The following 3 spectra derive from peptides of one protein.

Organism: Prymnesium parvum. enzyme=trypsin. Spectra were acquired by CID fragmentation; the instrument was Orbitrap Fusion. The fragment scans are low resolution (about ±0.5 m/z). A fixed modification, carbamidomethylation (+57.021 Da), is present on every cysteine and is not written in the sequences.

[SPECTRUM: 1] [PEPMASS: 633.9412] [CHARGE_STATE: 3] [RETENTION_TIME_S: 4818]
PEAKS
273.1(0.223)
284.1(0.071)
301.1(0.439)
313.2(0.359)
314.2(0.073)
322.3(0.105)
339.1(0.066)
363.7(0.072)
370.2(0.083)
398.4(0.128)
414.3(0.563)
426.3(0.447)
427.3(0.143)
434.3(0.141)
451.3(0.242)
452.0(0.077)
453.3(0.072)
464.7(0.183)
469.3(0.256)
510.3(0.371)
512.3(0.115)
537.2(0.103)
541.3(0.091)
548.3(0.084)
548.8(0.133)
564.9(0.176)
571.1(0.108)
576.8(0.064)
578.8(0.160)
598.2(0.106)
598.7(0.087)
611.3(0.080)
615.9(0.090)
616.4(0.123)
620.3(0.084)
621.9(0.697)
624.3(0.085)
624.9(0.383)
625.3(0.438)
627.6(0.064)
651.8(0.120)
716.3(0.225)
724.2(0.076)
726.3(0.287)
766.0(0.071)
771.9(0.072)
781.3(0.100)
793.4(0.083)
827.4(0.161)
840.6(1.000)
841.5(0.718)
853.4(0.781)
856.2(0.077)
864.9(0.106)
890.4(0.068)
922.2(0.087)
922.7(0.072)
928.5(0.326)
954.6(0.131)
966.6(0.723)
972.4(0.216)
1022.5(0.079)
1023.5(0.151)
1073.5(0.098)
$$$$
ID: GNPTVECDVTTTDGMFR [99%]
Interpreted peaks: 313.2 [y5²⁺] | 322.3 [y2] | 363.7 [y6²⁺] | 370.2 [b4] | 414.3 [y7²⁺] | 451.3 [b5-H2O] | 453.3 [y3] | 464.7 [y8²⁺] | 469.3 [b5] | 510.3 [y4] | 537.2 [b10²⁺] | 578.8 [b11-H2O²⁺] | 625.3 [y5] | 651.8 [y11²⁺] | 716.3 [y12²⁺] | 724.2 [b14²⁺] | 726.3 [y6] | 766.0 [y13²⁺] | 827.4 [y7] | 864.9 [y15²⁺] | 922.2 [y16²⁺] | 928.5 [y8] | 972.4 [b9] | 1073.5 [b10]

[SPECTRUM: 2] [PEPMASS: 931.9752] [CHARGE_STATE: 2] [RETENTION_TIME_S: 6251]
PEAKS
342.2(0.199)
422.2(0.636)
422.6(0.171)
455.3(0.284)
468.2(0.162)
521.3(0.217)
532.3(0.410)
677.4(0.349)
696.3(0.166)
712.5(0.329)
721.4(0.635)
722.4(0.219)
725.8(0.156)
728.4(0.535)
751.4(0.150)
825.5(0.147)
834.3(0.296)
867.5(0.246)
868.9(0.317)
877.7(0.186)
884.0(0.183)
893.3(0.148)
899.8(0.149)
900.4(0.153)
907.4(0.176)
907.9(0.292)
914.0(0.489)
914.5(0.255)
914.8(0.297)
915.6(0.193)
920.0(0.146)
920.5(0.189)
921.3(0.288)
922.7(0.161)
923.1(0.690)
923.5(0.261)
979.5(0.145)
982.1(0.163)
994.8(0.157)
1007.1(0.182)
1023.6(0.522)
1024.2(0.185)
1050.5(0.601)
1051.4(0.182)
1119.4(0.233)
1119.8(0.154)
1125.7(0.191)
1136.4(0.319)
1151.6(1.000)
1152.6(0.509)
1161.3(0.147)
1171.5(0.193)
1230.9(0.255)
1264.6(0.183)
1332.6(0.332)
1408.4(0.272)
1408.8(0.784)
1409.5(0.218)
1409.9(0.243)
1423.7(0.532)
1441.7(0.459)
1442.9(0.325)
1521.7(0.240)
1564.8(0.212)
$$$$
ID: VNQIGSITESIEAVGM(ox)AK [99%]
Interpreted peaks: 342.2 [b3] | 422.2 [y4] | 455.3 [b4] | 521.3 [y5] | 712.5 [b7] | 721.4 [y7] | 722.4 [y7+i] | 825.5 [y16²⁺] | 834.3 [y8] | 921.3 [y9] | 923.1 [precursor-H2O²⁺] | 1050.5 [y10] | 1051.4 [y10+i] | 1151.6 [y11] | 1152.6 [y11+i] | 1264.6 [y12] | 1408.8 [y14] | 1423.7 [b14-H2O] | 1441.7 [b14] | 1442.9 [b14+i] | 1521.7 [y15]

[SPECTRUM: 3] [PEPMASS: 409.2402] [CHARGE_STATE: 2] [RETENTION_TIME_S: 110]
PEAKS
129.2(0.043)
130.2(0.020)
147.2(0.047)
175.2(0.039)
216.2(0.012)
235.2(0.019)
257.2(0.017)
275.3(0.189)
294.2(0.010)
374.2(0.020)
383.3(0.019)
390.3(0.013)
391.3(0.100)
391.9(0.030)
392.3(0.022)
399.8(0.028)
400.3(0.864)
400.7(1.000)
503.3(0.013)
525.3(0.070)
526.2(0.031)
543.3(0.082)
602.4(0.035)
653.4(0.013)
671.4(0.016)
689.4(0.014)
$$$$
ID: QSVIDKK [99%]
Interpreted peaks: 129.2 [y1-H2O] | 147.2 [y1] | 257.2 [y2-H2O] | 275.3 [y2] | 400.3 [precursor-H2O²⁺] | 525.3 [b5-H2O] | 543.3 [b5] | 602.4 [y5] | 653.4 [b6-H2O]

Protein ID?
phosphopyruvate hydratase (AB1Y20_011702, A0AB34IJ96).

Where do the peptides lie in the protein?
GNPTVECDVTTTDGMFR (16-32), QSVIDKK (85-91), VNQIGSITESIEAVGMAK (356-373).

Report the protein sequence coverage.
The protein has 449 residues and they cover 42 of them (9%).